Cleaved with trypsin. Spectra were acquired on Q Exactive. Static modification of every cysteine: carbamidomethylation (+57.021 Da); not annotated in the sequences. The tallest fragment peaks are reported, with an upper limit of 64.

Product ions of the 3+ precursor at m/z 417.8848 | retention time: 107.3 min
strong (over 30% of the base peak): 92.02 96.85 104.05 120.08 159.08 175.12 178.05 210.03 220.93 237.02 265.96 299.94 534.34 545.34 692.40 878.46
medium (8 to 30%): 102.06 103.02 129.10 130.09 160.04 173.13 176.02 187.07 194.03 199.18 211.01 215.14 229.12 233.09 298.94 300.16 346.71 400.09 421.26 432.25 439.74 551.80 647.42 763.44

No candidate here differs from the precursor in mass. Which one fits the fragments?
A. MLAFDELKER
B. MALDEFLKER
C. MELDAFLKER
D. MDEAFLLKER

MELDAFLKER (C). Compare the matched b and y ions: 3 for A, 5 for B, 8 for C and 3 for D.

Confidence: firm, 99%
Annotated peaks: 102.06 = E immonium, 104.05 = M immonium, 120.08 = F immonium, 175.12 = y1, 233.09 = a2, 300.16 = int(LDA), 346.71 = y5++, 432.25 = y3, 439.74 = y7++, 545.34 = y4, 551.80 = y9-H2O++, 692.40 = y5, 763.44 = y6, 878.46 = y7